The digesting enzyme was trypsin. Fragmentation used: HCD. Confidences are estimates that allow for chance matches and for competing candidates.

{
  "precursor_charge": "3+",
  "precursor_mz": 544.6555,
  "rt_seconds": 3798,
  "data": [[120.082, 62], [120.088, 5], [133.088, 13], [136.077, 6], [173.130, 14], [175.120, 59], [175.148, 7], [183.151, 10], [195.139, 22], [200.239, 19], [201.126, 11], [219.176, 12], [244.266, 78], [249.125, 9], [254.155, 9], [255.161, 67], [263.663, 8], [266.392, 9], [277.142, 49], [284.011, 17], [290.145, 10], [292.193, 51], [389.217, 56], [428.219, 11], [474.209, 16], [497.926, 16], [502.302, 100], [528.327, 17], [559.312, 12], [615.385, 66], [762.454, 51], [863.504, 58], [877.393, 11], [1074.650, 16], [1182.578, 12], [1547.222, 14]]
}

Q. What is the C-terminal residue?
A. It is arginine (R).

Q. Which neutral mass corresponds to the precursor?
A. From (m/z − 1.00728) × 3 we get 1630.945 Da.

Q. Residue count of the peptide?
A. 15 residues long.

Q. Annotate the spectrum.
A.
120.082,immonium F
173.130,a2
175.120,y1
201.126,b2
249.125,int(TF)
290.145,y2
389.217,y3
502.302,y4
559.312,b6
615.385,y5
762.454,y6
863.504,y7

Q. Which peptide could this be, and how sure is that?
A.
1. LSASTVPLTFLLVDR (firm)

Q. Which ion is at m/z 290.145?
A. The ion at m/z 290.145 is y2, corresponding to the last 2 residues (DR), charge 1+.

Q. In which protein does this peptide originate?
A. Ret finger protein-like 3 (RFPL3, O75679), residues 226 to 240.

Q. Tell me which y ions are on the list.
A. y1, y2, y3, y4, y5, y6 and y7.